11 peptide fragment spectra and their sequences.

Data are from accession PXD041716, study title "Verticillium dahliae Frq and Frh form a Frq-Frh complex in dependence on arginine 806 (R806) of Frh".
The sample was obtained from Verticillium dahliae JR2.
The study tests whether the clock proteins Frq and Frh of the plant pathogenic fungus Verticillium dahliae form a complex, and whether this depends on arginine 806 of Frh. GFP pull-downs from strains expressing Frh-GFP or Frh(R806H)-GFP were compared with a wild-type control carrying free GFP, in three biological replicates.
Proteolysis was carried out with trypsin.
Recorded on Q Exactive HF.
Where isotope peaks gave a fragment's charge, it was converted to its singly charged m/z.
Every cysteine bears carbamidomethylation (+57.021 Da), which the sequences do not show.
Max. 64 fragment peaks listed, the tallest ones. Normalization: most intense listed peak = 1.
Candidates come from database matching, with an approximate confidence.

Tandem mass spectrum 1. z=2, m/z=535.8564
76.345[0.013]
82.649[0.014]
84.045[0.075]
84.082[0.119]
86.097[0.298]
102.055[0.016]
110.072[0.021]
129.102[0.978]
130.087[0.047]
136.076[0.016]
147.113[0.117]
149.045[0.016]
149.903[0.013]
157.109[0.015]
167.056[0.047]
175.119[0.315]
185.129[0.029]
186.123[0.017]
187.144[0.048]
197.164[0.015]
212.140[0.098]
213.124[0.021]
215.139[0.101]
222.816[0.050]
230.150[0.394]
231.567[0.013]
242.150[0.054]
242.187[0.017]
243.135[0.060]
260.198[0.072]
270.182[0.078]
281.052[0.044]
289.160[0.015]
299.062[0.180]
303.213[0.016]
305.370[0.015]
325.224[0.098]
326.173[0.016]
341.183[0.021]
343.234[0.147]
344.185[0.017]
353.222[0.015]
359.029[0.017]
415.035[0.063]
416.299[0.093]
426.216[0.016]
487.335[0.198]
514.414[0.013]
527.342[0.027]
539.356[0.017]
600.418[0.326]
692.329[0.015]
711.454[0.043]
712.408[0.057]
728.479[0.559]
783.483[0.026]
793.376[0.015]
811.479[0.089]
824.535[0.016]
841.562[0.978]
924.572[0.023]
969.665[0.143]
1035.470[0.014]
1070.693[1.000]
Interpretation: TKLQLALKR - 0.99
Mods: none | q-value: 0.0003 | Precursor neutral mass: 1069.698 Da | Order not fixed by the main ion series: none
Interpreted peaks:
* 84.05 = immonium Q-NH3
* 84.08 = immonium K-NH3
* 86.10 = immonium L/I
* 157.11 = y1-H2O
* 175.12 = y1
* 185.13 = int LA
* 212.14 = b2-H2O
* 213.12 = b2-NH3
* 230.15 = b2
* 242.15 = int LQ
* 242.19 = int KL
* 303.21 = y2
* 325.22 = b3-H2O
* 343.23 = b3
* 416.30 = y3
* 487.34 = y4
* 527.34 = p-NH3^2+
* 600.42 = y5
* 711.45 = y6-NH3
* 728.48 = y6
* 824.54 = y7-NH3
* 841.56 = y7
* 969.67 = y8

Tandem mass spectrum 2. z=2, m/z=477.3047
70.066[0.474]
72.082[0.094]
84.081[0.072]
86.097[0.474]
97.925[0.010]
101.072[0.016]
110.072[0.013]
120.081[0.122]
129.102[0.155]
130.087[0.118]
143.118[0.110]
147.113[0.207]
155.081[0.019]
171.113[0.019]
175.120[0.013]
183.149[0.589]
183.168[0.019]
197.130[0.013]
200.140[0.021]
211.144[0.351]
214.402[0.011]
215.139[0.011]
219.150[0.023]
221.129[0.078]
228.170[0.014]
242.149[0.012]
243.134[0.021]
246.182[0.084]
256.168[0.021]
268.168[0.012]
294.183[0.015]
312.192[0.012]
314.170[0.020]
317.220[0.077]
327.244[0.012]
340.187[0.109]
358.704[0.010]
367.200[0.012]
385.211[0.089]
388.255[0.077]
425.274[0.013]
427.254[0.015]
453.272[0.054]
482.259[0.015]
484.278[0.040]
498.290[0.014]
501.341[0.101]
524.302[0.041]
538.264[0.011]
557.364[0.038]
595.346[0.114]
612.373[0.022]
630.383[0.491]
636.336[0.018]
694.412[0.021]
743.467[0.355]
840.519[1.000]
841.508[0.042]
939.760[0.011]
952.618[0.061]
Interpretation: LPIEIAAVK - 0.99
Mods: none | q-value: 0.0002 | Precursor neutral mass: 952.595 Da | Order not fixed by the main ion series: none
Interpreted peaks:
* 70.07 = immonium P
* 72.08 = immonium V
* 84.08 = immonium K-NH3
* 86.10 = immonium L/I
* 129.10 = y1-H2O
* 130.09 = y1-NH3
* 143.12 = int AV-CO
* 147.11 = y1
* 171.11 = int AV
* 183.15 = a2
* 211.14 = b2
* 215.14 = int IE-CO
* 228.17 = y2-H2O
* 242.15 = int AAV
* 243.13 = int IE
* 246.18 = y2
* 256.17 = int IAA
* 314.17 = int EIA
* 317.22 = y3
* 340.19 = int PIE
* 385.21 = int EIAA
* 388.26 = y4
* 425.27 = a4
* 427.25 = int IEIA
* 453.27 = b4
* 501.34 = y5
* 595.35 = int PIEIAA
* 612.37 = y6-H2O
* 630.38 = y6
* 743.47 = y7
* 840.52 = y8

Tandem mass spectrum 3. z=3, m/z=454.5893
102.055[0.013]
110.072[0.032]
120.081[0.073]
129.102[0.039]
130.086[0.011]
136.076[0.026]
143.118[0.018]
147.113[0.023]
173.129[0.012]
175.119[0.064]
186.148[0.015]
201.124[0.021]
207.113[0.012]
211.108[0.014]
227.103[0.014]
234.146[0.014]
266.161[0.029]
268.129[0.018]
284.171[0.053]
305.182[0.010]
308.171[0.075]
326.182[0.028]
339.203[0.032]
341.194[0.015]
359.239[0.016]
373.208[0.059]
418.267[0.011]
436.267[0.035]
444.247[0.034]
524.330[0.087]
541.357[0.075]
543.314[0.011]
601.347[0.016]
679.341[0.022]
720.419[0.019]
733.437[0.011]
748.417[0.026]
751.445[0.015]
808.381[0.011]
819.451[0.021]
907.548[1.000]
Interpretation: FVRPTFAVAPEK - 0.90
Mods: none | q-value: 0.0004 | Precursor neutral mass: 1360.746 Da | Order not fixed by the main ion series: F1-T5, P10-E11
Interpreted peaks:
* 102.06 = immonium E
* 120.08 = immonium F
* 129.10 = y1-H2O
* 130.09 = y1-NH3
* 147.11 = y1
* 373.21 = y3
* 444.25 = y4
* 543.31 = y5
* 601.35 = b5
* 720.42 = a6
* 748.42 = b6
* 819.45 = b7

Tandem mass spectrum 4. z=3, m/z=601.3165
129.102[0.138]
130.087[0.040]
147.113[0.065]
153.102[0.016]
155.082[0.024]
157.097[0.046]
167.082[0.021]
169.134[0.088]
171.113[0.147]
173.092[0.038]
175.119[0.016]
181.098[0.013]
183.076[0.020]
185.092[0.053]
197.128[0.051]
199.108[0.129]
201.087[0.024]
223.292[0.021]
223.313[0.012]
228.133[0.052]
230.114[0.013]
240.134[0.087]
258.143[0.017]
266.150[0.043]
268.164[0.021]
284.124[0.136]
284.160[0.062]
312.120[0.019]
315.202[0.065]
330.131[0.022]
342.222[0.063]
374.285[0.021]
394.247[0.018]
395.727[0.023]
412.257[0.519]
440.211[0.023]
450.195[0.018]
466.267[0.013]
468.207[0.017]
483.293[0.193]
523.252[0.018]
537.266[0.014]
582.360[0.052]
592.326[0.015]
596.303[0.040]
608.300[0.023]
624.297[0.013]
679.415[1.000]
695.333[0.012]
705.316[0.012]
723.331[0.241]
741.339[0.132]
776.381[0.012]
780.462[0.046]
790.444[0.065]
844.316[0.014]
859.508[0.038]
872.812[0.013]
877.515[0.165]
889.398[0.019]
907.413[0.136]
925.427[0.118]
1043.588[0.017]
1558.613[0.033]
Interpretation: EAEKPADPSPTPVAPPAK - 0.99
Mods: none | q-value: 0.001 | Precursor neutral mass: 1800.928 Da | Order not fixed by the main ion series: E1-A2, K4-D7, P8-S9, P16-A17
Interpreted peaks:
* 129.10 = y1-H2O
* 130.09 = y1-NH3
* 147.11 = y1
* 157.10 = int PS-CO
* 167.08 = int PS-H2O
* 169.13 = int PV-CO
* 171.11 = int VA
* 173.09 = a2
* 181.10 = int PT-H2O
* 183.08 = b2-H2O
* 185.09 = int PS
* 197.13 = int PV
* 199.11 = int PT
* 201.09 = b2
* 240.13 = int EK-H2O
* 258.14 = int EK
* 266.15 = int APP
* 268.16 = int PVA
* 284.12 = int PAD
* 312.12 = b3-H2O
* 315.20 = y3
* 330.13 = b3
* 394.25 = y4-H2O
* 412.26 = y4
* 440.21 = b4-H2O
* 466.27 = y5-NH3
* 468.21 = int PADPS
* 483.29 = y5
* 537.27 = b5-H2O
* 582.36 = y6
* 608.30 = b6-H2O
* 679.42 = y7
* 723.33 = b7-H2O
* 741.34 = b7
* 780.46 = y8
* 859.51 = y9-H2O
* 877.52 = y9
* 907.41 = b9-H2O
* 925.43 = b9
* 1043.59 = y11-H2O

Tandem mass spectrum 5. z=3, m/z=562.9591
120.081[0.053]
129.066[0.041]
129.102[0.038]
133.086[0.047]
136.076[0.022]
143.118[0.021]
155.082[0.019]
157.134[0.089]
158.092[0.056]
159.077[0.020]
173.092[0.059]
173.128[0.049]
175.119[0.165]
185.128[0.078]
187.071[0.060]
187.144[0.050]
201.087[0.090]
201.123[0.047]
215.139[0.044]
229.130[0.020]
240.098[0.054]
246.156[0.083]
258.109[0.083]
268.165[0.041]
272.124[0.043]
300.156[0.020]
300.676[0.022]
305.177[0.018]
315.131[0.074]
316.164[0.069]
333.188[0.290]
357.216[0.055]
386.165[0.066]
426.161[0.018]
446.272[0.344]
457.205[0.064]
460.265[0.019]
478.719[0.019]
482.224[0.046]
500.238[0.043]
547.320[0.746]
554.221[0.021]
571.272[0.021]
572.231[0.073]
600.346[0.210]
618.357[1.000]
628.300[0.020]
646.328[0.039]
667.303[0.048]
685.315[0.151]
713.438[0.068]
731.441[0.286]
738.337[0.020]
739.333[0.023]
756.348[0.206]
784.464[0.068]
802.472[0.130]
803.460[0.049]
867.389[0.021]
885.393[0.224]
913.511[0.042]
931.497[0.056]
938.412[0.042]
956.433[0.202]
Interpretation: AGEQADLAEALATLSAR - 0.99
Mods: none | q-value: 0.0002 | Precursor neutral mass: 1685.855 Da | Order not fixed by the main ion series: A1-G2
Interpreted peaks:
* 129.07 = b2
* 155.08 = int AT-H2O
* 157.13 = int LA-CO
* 158.09 = y1-NH3
* 159.08 = int SA
* 173.09 = int AT
* 173.13 = int LS-CO
* 175.12 = y1
* 185.13 = int LA
* 187.07 = int GE
* 187.14 = int TL-CO
* 201.09 = int AE
* 201.12 = int LS
* 215.14 = int TL
* 229.13 = y2-NH3
* 240.10 = b3-H2O
* 246.16 = y2
* 258.11 = b3
* 272.12 = int AEA
* 300.16 = int ADL
* 300.68 = y6-H2O^2+
* 315.13 = int GEQ
* 316.16 = y3-NH3
* 333.19 = y3
* 357.22 = y7-H2O^2+
* 386.17 = b4
* 446.27 = y4
* 457.21 = b5
* 547.32 = y5
* 554.22 = b6-H2O
* 572.23 = b6
* 600.35 = y6-H2O
* 618.36 = y6
* 667.30 = b7-H2O
* 685.32 = b7
* 731.44 = y7
* 738.34 = b8-H2O
* 756.35 = b8
* 784.46 = y8-H2O
* 802.47 = y8
* 867.39 = b9-H2O
* 885.39 = b9
* 913.51 = y9-H2O
* 956.43 = b10

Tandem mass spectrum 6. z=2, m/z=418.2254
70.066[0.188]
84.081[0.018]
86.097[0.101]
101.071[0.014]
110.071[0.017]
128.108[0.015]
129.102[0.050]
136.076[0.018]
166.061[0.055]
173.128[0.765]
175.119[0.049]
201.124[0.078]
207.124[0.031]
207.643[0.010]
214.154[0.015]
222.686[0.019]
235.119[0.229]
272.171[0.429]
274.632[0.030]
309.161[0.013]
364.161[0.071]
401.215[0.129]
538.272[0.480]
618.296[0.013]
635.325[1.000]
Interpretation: SIPHEPR - 0.99
Mods: none | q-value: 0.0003 | Precursor neutral mass: 834.436 Da | Order not fixed by the main ion series: S1-I2
Interpreted peaks:
* 70.07 = immonium P
* 86.10 = immonium L/I
* 110.07 = immonium H
* 173.13 = a2
* 175.12 = y1
* 201.12 = b2
* 207.12 = int PH-CO
* 235.12 = int PH
* 272.17 = y2
* 309.16 = y5-H2O^2+
* 364.16 = int PHE
* 401.22 = y3
* 538.27 = y4
* 618.30 = y5-NH3
* 635.33 = y5

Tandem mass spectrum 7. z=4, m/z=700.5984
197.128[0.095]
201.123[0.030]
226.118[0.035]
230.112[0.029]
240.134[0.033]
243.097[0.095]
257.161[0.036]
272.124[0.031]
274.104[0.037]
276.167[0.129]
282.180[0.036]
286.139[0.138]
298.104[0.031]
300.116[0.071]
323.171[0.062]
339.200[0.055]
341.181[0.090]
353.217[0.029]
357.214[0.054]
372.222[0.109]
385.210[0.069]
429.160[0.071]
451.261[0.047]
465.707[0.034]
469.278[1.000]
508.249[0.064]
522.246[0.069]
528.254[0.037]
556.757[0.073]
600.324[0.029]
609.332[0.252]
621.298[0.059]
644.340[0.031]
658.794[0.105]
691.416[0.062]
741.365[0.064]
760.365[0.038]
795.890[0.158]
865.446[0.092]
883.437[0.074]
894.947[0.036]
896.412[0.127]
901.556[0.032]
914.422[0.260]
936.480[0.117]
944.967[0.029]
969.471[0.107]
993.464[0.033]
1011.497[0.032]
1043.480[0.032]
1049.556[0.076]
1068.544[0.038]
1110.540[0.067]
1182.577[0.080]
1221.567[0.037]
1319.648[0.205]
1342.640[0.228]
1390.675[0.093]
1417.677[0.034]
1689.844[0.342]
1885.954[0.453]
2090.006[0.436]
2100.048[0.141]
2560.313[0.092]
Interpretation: (ac)-AEGEQQKTPVVAEAHNVDTFHPPQK - 0.99
Mods: acetylation on the N-terminus | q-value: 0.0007 | Precursor neutral mass: 2798.364 Da | Order not fixed by the main ion series: A1-E2, Q5-T8, D18-H21, P23-K25
Interpreted peaks:
* 197.13 = int PV
* 226.12 = int PQ
* 243.10 = b2
* 257.16 = y2-H2O
* 272.12 = a3
* 300.12 = b3
* 323.17 = int PPQ
* 372.22 = y3
* 429.16 = b4
* 469.28 = y4
* 760.37 = y13^2+
* 795.89 = y14^2+
* 894.95 = y16^2+
* 896.41 = b8-H2O
* 914.42 = b8
* 969.47 = y8
* 993.46 = b9-H2O
* 1049.56 = y19-NH3^2+
* 1068.54 = y9
* 1110.54 = b10
* 1182.58 = y10
* 1319.65 = y11
* 1390.68 = y12
* 1689.84 = y15
* 1885.95 = y17

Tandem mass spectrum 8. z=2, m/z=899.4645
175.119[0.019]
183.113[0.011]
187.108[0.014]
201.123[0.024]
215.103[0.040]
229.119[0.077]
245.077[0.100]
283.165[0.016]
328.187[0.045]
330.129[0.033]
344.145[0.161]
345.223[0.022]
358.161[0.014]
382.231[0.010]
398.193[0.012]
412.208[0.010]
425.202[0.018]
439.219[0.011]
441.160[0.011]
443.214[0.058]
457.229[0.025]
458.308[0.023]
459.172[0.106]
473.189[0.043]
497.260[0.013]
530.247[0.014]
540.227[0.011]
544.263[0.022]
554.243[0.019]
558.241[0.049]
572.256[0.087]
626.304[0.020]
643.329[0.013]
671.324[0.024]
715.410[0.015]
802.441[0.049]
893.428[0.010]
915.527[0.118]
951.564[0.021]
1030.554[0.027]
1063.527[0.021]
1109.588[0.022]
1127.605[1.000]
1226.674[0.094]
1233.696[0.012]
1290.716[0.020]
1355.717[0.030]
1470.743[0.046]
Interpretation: IDVDEVPDLSQELGIR - 0.99
Mods: none | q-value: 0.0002 | Precursor neutral mass: 1796.914 Da | Order not fixed by the main ion series: I1-D2, Q11-E12, G14-I15
Interpreted peaks:
* 175.12 = y1
* 187.11 = int DV-CO
* 201.12 = a2
* 215.10 = int DV
* 229.12 = b2
* 245.08 = int DE
* 328.19 = b3
* 330.13 = int DVD
* 344.15 = int VDE
* 345.22 = y3
* 425.20 = b4-H2O
* 443.21 = b4
* 458.31 = y4
* 459.17 = int DVDE
* 544.26 = a5
* 554.24 = b5-H2O
* 572.26 = b5
* 643.33 = a6
* 671.32 = b6
* 715.41 = y6
* 802.44 = y7
* 915.53 = y8
* 1030.55 = y9
* 1109.59 = y10-H2O
* 1127.61 = y10
* 1226.67 = y11
* 1355.72 = y12
* 1470.74 = y13

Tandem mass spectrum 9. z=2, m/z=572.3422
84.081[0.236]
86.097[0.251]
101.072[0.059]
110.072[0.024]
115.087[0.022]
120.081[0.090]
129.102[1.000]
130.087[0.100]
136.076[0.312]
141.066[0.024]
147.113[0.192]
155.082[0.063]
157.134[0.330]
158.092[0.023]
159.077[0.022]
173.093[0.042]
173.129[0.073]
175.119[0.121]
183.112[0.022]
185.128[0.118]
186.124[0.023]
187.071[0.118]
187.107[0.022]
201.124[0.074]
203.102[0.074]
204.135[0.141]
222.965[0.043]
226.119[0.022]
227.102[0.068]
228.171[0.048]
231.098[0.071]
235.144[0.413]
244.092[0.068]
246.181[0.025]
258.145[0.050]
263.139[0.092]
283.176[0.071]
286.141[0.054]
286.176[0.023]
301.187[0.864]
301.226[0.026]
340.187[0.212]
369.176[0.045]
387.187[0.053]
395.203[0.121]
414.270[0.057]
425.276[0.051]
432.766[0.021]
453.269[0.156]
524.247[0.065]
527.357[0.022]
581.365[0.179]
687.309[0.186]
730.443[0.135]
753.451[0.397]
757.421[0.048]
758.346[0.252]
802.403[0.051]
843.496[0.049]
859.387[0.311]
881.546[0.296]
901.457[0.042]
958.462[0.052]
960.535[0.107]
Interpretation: YVKPELLPGK - 0.99
Mods: none | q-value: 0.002 | Precursor neutral mass: 1142.670 Da | Order not fixed by the main ion series: Y1-V2, P4-E5
Interpreted peaks:
* 84.08 = immonium K-NH3
* 86.10 = immonium L/I
* 129.10 = y1-H2O
* 130.09 = y1-NH3
* 136.08 = immonium Y
* 147.11 = y1
* 186.12 = y2-H2O
* 187.11 = y2-NH3
* 204.14 = y2
* 235.14 = a2
* 263.14 = b2
* 283.18 = y3-H2O
* 301.19 = y3
* 340.19 = int PEL
* 414.27 = y4
* 432.77 = y8-NH3^2+
* 453.27 = int PELL
* 527.36 = y5
* 753.45 = y7
* 843.50 = b7
* 881.55 = y8

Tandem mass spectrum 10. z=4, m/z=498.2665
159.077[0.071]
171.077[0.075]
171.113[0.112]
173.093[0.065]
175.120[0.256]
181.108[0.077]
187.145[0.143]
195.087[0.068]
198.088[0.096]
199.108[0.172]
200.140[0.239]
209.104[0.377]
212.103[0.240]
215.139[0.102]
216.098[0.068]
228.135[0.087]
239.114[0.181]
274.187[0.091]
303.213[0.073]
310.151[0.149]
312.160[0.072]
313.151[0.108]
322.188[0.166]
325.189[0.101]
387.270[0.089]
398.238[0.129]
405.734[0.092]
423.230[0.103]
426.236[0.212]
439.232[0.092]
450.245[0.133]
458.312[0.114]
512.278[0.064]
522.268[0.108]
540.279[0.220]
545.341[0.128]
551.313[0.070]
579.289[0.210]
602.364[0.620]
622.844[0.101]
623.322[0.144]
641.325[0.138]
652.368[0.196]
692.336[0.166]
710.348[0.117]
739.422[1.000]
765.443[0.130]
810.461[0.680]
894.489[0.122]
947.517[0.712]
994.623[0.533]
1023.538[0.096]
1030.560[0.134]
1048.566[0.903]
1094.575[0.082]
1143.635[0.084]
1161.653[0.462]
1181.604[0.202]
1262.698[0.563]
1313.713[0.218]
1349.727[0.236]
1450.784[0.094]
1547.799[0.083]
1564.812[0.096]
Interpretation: TPNINTSTLTHAHGSALVR - 0.99
Mods: none | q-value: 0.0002 | Precursor neutral mass: 1989.037 Da | Order not fixed by the main ion series: T1-P2
Interpreted peaks:
* 159.08 = int SA
* 171.11 = a2
* 175.12 = y1
* 181.11 = int HA-CO
* 187.15 = int TL-CO
* 195.09 = int HG
* 198.09 = int NT-H2O
* 199.11 = b2
* 200.14 = int NI-CO
* 209.10 = int HA
* 212.10 = int PN
* 215.14 = int TL
* 216.10 = int NT
* 228.14 = int NI
* 239.11 = int TH
* 274.19 = y2
* 310.15 = int THA
* 313.15 = b3
* 325.19 = int PNI
* 387.27 = y3
* 398.24 = a4
* 405.73 = y8^2+
* 426.24 = b4
* 439.23 = int PNIN
* 458.31 = y4
* 540.28 = b5
* 545.34 = y5
* 602.36 = y6
* 622.84 = y12-H2O^2+
* 623.32 = b6-H2O
* 641.33 = b6
* 710.35 = b7-H2O
* 739.42 = y7
* 810.46 = y8
* 947.52 = y9
* 1030.56 = y10-H2O
* 1048.57 = y10
* 1143.64 = y11-H2O
* 1161.65 = y11
* 1262.70 = y12
* 1349.73 = y13
* 1450.78 = y14
* 1547.80 = y15-NH3
* 1564.81 = y15

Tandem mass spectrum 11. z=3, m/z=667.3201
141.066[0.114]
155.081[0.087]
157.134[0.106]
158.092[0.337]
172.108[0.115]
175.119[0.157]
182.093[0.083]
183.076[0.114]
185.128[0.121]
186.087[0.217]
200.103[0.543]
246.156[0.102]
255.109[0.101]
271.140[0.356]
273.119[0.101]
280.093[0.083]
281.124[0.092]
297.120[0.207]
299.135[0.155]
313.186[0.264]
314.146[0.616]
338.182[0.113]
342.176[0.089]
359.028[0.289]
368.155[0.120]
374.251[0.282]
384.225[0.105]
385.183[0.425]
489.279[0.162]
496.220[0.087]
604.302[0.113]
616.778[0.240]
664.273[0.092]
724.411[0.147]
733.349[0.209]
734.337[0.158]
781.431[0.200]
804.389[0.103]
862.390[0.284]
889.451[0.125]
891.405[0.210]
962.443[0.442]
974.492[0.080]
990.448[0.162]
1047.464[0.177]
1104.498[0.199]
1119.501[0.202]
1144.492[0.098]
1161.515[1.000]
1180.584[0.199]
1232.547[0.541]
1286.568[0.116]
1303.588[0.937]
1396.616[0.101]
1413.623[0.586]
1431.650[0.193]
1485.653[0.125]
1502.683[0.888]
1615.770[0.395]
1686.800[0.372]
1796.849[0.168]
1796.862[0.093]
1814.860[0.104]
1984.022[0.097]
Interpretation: NAQAIAQAAGNQEEDDKAR - 0.99
Mods: none | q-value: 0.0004 | Precursor neutral mass: 1998.938 Da | Order not fixed by the main ion series: N1-A2
Interpreted peaks:
* 157.13 = int AI-CO
* 158.09 = a2
* 172.11 = int AQ-CO
* 175.12 = y1
* 185.13 = int AI
* 186.09 = b2
* 200.10 = int AQ
* 246.16 = y2
* 271.14 = int AQA
* 297.12 = b3-NH3
* 313.19 = int QAI
* 314.15 = b3
* 342.18 = int AQAA
* 368.16 = b4-NH3
* 374.25 = y3
* 384.23 = int AQAI
* 385.18 = b4
* 489.28 = y4
* 604.30 = y5
* 616.78 = y11^2+
* 733.35 = y6
* 862.39 = y7
* 990.45 = y8
* 1104.50 = y9
* 1144.49 = y10-NH3
* 1161.52 = y10
* 1232.55 = y11
* 1286.57 = y12-NH3
* 1303.59 = y12
* 1413.62 = y13-H2O
* 1431.65 = y13
* 1485.65 = y14-NH3
* 1502.68 = y14
* 1615.77 = y15
* 1686.80 = y16
* 1796.85 = y17-H2O
* 1814.86 = y17